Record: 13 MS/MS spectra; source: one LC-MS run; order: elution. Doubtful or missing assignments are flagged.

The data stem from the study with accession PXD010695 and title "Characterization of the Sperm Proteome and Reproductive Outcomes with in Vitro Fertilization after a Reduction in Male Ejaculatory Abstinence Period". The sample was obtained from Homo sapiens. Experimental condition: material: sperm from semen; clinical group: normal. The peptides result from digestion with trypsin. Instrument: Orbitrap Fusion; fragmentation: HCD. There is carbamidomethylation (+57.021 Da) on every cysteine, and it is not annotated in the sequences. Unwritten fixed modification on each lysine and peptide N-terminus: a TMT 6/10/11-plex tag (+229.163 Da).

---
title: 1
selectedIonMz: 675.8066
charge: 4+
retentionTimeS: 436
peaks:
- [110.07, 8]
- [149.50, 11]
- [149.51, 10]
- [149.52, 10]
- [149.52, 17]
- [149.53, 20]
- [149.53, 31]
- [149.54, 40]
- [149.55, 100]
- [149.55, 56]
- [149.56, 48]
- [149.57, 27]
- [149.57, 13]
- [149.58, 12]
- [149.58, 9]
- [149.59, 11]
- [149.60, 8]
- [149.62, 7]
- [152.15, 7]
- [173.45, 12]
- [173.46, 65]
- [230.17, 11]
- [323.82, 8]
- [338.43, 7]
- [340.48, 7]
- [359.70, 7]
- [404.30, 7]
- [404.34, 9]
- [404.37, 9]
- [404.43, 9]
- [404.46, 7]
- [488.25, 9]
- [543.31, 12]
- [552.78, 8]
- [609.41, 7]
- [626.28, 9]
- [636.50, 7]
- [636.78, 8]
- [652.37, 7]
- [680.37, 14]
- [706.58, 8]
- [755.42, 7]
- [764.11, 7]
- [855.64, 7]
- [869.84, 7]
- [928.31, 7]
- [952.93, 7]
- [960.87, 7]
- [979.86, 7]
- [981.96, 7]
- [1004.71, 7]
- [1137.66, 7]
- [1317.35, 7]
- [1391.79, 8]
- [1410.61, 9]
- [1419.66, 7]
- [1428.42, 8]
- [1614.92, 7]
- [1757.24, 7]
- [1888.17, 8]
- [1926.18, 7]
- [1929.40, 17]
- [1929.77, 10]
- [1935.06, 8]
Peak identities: nothing assigned
Proposed peptide: none found

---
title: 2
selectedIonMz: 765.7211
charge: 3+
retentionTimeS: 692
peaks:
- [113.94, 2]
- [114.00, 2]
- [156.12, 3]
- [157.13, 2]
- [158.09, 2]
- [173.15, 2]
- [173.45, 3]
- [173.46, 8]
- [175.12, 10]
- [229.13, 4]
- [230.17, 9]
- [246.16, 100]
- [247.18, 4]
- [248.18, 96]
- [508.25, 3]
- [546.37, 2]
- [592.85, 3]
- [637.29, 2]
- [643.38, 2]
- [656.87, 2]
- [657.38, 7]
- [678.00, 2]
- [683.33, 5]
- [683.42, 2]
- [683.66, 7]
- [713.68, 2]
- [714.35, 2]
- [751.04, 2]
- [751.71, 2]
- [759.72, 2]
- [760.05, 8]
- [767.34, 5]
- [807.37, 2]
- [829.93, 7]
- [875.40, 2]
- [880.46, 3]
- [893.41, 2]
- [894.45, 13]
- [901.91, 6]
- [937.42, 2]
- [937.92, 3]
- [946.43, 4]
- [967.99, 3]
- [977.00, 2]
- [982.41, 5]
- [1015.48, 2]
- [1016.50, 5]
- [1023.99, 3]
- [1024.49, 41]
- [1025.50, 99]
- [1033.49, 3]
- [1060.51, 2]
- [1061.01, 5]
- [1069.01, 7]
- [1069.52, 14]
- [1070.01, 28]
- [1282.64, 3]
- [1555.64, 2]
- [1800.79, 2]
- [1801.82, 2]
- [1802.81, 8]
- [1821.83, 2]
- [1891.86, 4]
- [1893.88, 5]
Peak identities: nothing assigned
Proposed peptide: unassigned

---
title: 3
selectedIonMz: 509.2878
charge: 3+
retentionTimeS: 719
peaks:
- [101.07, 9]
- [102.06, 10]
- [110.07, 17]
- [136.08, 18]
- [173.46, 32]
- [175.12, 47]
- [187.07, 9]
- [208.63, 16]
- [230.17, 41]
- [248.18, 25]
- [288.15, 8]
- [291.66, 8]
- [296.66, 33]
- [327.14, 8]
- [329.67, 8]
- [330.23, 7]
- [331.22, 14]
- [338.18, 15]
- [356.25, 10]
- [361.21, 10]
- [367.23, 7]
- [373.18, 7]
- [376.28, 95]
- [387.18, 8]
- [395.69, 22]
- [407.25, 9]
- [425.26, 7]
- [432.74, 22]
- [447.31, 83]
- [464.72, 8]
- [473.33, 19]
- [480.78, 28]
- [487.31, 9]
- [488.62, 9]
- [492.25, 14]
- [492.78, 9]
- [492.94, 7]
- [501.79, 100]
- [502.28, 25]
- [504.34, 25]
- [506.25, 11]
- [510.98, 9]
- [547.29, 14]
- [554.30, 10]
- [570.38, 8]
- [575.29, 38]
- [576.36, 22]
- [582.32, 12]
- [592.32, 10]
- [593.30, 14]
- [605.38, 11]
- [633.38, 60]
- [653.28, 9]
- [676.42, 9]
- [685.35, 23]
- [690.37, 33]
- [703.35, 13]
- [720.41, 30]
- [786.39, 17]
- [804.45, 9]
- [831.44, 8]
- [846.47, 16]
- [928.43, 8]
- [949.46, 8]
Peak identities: nothing assigned
Proposed peptide: unknown

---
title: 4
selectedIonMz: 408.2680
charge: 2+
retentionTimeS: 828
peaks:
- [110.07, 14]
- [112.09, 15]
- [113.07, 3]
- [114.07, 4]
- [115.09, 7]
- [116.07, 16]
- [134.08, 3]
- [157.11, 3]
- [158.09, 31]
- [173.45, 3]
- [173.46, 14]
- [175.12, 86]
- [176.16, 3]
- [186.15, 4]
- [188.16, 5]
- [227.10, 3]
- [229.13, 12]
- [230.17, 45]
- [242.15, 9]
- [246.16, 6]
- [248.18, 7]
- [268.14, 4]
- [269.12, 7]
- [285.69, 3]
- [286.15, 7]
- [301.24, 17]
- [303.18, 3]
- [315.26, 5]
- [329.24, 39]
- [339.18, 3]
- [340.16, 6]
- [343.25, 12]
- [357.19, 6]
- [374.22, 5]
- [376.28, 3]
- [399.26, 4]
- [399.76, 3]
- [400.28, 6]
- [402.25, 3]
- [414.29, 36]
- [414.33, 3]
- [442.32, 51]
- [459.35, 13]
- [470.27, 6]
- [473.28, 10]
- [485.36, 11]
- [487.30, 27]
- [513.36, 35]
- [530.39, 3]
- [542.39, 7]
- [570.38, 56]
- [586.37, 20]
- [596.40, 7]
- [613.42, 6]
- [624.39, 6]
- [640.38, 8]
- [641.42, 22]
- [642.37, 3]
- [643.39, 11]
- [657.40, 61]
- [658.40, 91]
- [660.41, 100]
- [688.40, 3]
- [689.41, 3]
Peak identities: nothing assigned
Proposed peptide: no confident match

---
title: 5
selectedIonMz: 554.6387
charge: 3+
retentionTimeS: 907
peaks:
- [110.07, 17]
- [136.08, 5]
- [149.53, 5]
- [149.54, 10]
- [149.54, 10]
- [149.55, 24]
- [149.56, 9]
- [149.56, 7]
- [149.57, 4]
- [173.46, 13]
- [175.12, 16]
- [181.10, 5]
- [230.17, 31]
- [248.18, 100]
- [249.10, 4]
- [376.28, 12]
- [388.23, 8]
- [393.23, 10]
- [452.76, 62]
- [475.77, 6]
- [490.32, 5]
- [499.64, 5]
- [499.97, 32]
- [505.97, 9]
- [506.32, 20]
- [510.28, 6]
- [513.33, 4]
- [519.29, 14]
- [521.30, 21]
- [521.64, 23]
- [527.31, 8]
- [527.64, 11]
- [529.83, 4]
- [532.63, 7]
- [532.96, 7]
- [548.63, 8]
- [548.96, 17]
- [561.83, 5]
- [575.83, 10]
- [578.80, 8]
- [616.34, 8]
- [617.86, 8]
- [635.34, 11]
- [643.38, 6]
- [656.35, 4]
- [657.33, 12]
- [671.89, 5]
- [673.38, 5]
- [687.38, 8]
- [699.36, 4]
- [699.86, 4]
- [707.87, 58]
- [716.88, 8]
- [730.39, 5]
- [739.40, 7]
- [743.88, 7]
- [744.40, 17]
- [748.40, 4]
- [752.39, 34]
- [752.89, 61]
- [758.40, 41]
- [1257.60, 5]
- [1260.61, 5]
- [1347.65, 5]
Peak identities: nothing assigned
Proposed peptide: unknown

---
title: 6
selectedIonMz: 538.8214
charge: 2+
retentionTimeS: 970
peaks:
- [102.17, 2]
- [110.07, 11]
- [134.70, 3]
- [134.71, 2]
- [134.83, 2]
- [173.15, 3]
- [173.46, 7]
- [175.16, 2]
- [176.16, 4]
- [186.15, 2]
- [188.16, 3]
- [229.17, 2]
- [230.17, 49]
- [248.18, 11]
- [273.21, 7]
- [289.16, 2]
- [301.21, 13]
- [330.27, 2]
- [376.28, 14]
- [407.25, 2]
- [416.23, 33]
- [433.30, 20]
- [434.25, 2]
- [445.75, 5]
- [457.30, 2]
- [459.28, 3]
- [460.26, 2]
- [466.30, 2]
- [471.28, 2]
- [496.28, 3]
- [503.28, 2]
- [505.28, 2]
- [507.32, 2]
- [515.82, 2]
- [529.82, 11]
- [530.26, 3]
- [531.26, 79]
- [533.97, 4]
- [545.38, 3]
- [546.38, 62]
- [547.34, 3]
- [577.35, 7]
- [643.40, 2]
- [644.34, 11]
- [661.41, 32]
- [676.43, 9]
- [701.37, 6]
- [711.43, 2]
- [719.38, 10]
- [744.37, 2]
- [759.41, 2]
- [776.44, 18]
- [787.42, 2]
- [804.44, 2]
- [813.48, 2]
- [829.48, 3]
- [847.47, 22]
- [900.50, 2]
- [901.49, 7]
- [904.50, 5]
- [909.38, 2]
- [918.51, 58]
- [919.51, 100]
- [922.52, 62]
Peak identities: nothing assigned
Proposed peptide: unidentified

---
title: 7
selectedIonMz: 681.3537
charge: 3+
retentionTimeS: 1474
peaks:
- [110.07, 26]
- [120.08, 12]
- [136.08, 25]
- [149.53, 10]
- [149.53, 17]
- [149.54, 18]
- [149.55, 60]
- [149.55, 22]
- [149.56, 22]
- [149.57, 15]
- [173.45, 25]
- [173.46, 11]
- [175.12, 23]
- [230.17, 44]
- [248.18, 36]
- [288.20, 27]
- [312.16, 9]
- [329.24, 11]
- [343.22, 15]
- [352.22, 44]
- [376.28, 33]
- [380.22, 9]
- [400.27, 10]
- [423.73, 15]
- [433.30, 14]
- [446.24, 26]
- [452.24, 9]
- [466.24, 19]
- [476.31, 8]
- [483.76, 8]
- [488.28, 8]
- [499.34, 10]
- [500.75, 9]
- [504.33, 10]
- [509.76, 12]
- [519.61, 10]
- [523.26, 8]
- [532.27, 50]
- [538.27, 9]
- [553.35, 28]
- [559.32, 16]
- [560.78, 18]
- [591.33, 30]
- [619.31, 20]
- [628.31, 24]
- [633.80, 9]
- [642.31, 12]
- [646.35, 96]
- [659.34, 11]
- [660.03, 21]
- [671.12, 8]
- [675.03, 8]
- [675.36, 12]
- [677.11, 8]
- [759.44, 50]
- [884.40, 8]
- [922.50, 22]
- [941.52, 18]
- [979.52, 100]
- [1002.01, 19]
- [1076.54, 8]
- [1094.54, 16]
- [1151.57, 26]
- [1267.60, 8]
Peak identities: nothing assigned
Proposed peptide: unidentified

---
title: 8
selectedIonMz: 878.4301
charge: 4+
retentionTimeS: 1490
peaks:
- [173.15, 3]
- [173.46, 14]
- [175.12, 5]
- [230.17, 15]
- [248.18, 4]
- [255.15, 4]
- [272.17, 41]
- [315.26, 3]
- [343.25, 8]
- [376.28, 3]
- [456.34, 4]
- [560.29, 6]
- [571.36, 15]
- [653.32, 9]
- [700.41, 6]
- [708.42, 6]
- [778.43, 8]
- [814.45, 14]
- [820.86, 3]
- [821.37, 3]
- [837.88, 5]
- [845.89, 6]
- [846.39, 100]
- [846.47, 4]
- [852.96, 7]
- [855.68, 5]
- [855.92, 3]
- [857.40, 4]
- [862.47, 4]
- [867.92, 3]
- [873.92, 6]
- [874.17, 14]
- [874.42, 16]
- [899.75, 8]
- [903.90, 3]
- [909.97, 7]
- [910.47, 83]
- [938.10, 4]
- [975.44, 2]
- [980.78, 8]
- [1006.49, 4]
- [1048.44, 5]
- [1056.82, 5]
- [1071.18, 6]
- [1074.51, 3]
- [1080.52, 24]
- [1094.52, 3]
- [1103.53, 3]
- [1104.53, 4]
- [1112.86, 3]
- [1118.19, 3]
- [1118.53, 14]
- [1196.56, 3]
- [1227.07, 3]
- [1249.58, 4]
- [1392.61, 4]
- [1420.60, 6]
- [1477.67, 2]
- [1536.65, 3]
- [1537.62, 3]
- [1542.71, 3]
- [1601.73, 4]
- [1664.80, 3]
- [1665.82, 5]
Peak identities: nothing assigned
Proposed peptide: unassigned

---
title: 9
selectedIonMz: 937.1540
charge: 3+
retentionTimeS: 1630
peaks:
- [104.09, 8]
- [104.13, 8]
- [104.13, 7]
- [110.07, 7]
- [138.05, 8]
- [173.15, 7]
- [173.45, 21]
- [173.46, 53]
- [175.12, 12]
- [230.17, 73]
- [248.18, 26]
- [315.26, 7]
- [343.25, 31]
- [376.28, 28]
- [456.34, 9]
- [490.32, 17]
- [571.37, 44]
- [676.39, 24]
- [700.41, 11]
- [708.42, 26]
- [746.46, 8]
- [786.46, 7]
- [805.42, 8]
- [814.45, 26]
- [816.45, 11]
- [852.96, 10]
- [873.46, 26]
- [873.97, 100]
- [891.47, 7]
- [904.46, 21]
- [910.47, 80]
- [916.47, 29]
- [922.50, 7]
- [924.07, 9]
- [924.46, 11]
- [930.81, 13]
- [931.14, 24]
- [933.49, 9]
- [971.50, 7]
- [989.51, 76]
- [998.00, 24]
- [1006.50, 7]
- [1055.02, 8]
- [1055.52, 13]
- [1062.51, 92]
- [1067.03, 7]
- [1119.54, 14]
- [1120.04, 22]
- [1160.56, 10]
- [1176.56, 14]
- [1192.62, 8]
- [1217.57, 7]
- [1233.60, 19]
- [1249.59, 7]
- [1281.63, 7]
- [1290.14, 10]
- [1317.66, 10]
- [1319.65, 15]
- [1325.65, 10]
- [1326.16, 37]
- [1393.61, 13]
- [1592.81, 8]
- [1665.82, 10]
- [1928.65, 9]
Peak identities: nothing assigned
Proposed peptide: no peptide assigned

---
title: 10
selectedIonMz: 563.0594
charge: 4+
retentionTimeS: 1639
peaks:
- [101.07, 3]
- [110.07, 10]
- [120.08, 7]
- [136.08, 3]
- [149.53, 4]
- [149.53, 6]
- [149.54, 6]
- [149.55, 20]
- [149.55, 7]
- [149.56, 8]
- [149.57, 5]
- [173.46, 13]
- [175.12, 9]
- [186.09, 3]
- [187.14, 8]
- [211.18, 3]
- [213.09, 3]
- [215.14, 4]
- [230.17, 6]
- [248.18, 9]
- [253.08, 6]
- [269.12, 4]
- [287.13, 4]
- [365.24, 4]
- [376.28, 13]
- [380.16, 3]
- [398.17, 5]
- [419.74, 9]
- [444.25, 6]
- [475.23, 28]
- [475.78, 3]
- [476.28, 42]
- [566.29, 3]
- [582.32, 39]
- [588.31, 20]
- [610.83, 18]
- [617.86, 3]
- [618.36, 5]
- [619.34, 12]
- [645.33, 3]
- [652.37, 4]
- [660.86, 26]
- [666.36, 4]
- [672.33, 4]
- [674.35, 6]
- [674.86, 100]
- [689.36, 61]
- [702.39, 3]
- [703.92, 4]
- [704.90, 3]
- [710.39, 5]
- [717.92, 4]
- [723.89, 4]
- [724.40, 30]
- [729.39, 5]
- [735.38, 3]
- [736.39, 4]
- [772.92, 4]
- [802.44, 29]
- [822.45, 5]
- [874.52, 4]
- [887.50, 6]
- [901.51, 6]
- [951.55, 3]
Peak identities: nothing assigned
Proposed peptide: none found

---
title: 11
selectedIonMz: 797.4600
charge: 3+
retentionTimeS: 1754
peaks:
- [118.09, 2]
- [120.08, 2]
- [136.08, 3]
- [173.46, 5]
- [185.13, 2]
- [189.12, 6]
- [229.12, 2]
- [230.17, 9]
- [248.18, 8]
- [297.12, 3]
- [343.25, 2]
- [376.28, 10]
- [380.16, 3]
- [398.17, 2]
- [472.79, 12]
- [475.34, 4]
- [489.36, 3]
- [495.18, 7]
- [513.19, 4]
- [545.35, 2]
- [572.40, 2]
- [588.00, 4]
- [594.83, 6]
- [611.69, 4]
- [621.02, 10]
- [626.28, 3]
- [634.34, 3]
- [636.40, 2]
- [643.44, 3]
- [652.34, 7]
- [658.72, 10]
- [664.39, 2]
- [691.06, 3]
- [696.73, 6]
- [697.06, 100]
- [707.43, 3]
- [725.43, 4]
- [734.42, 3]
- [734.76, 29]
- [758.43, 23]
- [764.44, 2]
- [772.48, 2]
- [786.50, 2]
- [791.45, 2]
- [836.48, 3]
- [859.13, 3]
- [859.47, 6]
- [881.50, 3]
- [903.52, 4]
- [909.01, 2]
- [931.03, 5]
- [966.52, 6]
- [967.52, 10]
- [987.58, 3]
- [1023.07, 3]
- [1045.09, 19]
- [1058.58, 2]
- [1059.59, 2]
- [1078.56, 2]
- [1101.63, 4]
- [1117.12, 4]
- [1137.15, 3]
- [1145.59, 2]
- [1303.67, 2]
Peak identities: nothing assigned
Proposed peptide: no peptide assigned

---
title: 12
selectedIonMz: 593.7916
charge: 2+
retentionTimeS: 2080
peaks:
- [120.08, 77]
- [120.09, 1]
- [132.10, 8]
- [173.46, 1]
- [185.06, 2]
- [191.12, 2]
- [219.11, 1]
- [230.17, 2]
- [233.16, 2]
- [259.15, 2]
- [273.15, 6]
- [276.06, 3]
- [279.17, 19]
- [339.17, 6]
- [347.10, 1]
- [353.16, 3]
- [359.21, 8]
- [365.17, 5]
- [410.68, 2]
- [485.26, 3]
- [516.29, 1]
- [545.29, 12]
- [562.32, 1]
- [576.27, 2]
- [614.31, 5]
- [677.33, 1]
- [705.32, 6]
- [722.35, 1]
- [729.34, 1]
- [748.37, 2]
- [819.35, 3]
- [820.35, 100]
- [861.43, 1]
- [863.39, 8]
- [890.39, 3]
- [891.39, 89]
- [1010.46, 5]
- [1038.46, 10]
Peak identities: nothing assigned
Proposed peptide: none found

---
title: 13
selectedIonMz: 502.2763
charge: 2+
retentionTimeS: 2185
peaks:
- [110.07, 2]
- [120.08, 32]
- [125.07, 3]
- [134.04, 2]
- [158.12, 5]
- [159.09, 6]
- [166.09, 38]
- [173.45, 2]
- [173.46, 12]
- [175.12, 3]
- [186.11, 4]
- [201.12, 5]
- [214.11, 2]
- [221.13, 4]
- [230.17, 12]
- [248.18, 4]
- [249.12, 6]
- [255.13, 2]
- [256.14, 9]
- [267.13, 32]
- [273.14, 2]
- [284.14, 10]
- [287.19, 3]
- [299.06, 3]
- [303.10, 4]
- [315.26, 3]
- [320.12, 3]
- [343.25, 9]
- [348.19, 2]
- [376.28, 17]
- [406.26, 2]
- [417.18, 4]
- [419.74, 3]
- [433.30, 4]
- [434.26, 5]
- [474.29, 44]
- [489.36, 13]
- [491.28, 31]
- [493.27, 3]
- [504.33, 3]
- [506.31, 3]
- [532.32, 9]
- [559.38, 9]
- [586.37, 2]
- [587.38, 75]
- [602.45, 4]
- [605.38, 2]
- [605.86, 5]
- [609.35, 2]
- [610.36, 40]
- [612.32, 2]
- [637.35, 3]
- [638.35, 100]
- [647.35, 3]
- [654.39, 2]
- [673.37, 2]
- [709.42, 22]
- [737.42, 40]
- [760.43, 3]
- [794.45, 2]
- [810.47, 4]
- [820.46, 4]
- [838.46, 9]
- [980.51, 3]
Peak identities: nothing assigned
Proposed peptide: unassigned